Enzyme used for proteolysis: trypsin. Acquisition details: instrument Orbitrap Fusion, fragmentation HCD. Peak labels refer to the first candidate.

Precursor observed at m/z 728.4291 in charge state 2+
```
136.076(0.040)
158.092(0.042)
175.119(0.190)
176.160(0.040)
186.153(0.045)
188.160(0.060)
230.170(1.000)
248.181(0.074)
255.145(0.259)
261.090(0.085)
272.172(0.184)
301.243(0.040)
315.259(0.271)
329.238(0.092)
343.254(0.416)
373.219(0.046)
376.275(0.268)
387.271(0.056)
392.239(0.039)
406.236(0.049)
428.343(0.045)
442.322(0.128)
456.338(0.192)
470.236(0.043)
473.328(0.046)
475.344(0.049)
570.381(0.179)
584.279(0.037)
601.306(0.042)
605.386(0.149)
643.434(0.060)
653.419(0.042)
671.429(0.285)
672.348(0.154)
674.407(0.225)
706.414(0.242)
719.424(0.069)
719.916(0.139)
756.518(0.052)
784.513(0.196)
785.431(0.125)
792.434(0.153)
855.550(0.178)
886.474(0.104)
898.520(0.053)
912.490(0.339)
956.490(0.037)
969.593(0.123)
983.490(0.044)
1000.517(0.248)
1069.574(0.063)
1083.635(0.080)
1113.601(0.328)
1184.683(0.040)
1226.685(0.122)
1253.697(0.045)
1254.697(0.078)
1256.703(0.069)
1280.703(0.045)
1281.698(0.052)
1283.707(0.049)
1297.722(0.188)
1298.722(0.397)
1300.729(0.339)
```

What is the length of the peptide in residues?
Its length is 11 residues.

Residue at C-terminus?
Residue: arginine (R).

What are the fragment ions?
  175.119 y1
  272.172 y2
  373.219 y3
  601.306 y5
  672.348 y6
  785.431 y7
  886.474 y8
  1000.517 y9
  1113.601 y10
  343.254 b1
  456.338 b2
  570.381 b3
  671.429 b4
  784.513 b5
  855.550 b6
  969.593 b7
  1083.635 b8
  1184.683 b9
  158.092 y1-NH3
  255.145 y2-NH3
  470.236 y4-NH3
  584.279 y5-NH3
  983.490 y9-NH3
  653.419 b4-H2O
  315.259 a1
  428.343 a2
  643.434 a4
  756.518 a5
  719.424 p-H2O++
  719.916 p-NH3++
  230.170 cleaved tag

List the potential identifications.
1. (tmt)-LLNTLANNTPR | confident

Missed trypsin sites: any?
None present.

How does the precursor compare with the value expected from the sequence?
The calculated m/z comes out at 728.4277, for an error of +1.9 ppm.

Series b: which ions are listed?
b1, b2, b3, b4, b5, b6, b7, b8 and b9.